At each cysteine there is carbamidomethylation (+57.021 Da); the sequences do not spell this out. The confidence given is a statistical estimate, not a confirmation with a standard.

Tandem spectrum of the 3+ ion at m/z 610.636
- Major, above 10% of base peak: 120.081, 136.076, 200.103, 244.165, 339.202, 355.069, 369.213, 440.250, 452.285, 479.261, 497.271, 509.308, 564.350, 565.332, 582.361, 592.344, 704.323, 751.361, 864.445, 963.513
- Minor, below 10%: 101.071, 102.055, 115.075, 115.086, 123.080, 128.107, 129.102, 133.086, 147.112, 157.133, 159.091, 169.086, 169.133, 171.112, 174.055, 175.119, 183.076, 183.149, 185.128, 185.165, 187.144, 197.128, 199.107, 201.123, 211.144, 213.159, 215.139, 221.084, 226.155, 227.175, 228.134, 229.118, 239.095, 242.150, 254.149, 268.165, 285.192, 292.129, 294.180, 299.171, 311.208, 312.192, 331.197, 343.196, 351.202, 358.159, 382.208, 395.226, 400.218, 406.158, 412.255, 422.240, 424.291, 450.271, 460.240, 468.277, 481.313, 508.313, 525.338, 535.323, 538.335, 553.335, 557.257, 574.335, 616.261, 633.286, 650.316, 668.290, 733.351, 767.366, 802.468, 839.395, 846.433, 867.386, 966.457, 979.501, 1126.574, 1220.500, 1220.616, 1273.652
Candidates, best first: {"AQVEEFYVITW(kyn)ESPK": "90%"}
PTMs: oxidation to kynurenine on W11
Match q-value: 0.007
Order not shown by the fragments: A1-Q2
Annotation: 101.07 [Q immonium], 102.06 [E immonium], 120.08 [F immonium], 129.10 [y1-H2O], 136.08 [Y immonium], 147.11 [y1], 159.09 [W immonium], 183.08 [b2-NH3], 200.10 [b2], 226.16 [y2-H2O], 244.17 [y2], 299.17 [b3], 331.20 [y3], 358.16 [int. VEE], 406.16 [int. EEF], 460.24 [y4], 557.26 [b5], 633.29 [y5-NH3], 650.32 [y5], 704.32 [b6], 733.35 [y6-H2O], 751.36 [y6], 839.40 [a7], 846.43 [y7-H2O], 864.45 [y7], 867.39 [b7], 963.51 [y8], 966.46 [b8], 1126.57 [y9], 1273.65 [y10]

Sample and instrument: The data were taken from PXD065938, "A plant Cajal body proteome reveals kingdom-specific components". Species: Nicotiana benthamiana. Experimental condition: material: leaf nuclear fractions and isolated Cajal bodies; extract: fluorescence-activated sorted nuclei and particles, crosslink reversed; method: label-free, Orbitrap Exploris 480, top20 HCD; pooled peak list. Enzyme used for proteolysis: trypsin. Fragments with a clear isotope pattern were recalculated as singly charged ions.